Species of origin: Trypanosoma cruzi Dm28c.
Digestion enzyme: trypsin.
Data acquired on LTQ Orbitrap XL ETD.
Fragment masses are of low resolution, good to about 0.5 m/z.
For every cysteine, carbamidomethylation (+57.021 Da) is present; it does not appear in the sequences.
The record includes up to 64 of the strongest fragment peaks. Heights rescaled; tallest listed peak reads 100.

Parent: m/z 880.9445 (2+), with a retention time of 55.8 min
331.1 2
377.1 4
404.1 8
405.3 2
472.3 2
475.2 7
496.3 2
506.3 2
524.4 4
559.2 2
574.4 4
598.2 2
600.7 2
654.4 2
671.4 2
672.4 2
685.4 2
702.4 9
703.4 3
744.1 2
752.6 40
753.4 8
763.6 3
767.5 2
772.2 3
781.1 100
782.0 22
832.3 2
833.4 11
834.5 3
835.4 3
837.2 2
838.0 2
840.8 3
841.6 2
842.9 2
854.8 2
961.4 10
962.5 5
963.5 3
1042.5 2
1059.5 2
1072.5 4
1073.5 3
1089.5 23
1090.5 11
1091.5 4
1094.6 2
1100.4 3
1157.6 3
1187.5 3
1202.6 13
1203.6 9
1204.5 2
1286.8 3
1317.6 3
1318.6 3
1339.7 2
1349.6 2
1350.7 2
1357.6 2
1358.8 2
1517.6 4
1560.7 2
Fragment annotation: y3 = 404.1, y3 isotope = 405.3, y4 = 475.2, b6 = 559.2, y5 = 574.4, b7-H2O = 654.4, b7 = 672.4, y6 = 702.4, y6 isotope = 703.4, y13++ = 752.6, y14++ = 781.1, y7 = 833.4, y7 isotope = 834.5, y8 = 961.4, y8 isotope = 962.5, b10 = 1059.5, y9-NH3 = 1072.5, y9-NH3 isotope = 1073.5, y9 = 1089.5, y9 isotope = 1090.5, b11 = 1187.5, y10 = 1202.6, y10 isotope = 1203.6, b12 = 1286.8, b13-H2O = 1339.7, y11 = 1349.6, b13 = 1357.6, b13 isotope = 1358.8, b14 = 1517.6, y14 = 1560.7
Sequences that fit:
#1 SIGPGFIQQMQVACPK (99%)
Modified residues: only the fixed ones | Formula: C77H125N21O22S2 | Theoretical neutral mass: 1759.8749 Da | Precursor error: -0.3 ppm | Intensity explained: 73% | Protein match: Heat shock protein DNAJ (TCDM_08977, V5BFK5) | Position in protein: 163-178 | Order not fixed by the main ion series: S1-I2, P4-G5, P15-K16